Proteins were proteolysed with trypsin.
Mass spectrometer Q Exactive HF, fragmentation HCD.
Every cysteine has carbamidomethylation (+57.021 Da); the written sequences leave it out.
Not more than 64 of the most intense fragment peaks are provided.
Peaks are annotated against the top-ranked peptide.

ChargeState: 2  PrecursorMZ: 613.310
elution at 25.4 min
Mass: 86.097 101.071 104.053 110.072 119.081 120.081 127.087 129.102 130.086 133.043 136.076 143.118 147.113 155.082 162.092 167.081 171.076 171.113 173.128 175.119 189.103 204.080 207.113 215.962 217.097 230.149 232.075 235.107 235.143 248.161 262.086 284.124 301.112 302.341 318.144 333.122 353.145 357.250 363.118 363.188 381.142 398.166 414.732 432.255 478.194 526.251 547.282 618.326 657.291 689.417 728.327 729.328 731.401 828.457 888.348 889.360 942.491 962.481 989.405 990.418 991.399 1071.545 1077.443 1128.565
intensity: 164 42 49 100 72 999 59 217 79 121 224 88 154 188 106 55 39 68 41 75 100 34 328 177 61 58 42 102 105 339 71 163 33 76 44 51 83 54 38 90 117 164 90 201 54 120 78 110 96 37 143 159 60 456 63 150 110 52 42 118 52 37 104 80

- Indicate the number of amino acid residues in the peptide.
  Residues: 12.

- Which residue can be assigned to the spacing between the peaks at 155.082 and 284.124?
  Observed 129.042, residue mass 129.043, matched to glutamate (E).

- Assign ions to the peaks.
  * 175.119 = y1 +R
* 432.255 = y4 +GVT
* 547.282 = y5 +D
* 618.326 = y6 +A
* 731.401 = y7 +L
* 828.457 = y8 +P
* 414.732 = y8²⁺
* 942.491 = y9 +N
* 1071.545 = y10 +E
* 1128.565 = y11 +G
* 155.082 = b2 +PG
* 284.124 = b3 +E
* 398.166 = b4 +N
* 381.142 = b4-NH3
* 478.194 = b5-NH3
* 127.087 = a2
* 301.112 = int(GEN)
* 86.097 = imm L/I

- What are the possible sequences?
  #1 PGENPLADGVTR: 99%

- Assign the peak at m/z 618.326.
  m/z 618.326 corresponds to y6, i.e. the last 6 residues (ADGVTR), charge 1+.

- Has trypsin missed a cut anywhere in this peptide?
  Zero missed sites.